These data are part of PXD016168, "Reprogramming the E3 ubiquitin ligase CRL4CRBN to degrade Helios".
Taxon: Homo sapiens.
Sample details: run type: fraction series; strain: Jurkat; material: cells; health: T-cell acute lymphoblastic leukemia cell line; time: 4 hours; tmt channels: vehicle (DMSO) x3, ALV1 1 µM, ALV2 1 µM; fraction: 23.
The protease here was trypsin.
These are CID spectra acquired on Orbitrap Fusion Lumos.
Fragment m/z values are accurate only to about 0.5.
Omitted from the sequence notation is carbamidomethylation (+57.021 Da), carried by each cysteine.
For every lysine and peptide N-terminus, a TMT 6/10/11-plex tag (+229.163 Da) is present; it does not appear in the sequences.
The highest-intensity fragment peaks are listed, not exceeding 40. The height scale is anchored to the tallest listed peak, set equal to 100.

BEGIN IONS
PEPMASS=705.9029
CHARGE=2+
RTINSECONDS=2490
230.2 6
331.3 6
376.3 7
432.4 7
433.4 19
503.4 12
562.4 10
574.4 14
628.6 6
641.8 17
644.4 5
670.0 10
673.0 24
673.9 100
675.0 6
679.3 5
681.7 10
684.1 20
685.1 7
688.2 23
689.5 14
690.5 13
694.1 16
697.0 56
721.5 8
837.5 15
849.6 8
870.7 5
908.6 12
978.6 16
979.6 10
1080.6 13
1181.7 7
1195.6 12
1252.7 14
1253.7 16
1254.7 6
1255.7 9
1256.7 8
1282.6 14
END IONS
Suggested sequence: TTAAFQQ[Deamidated]GK (99%)
PTMs: deamidation on Q7
Formula: C57[13C]8H105N13[15N]2O19
Mass error: -0.6 ppm
Explained intensity: 36%
Source protein: U1 small nuclear ribonucleoprotein C (SNRPC, P09234)
Peak labels: 331.3 b(1) | 376.3 y(1) | 432.4 b(2) | 433.4 y(2) | 503.4 b(3) | 562.4 y(3) | 574.4 b(4) | 697.0 prec-H2O++ | 721.5 b(5) | 837.5 y(5) | 849.6 b(6) | 908.6 y(6) | 978.6 b(7) | 979.6 y(7) | 1080.6 y(8)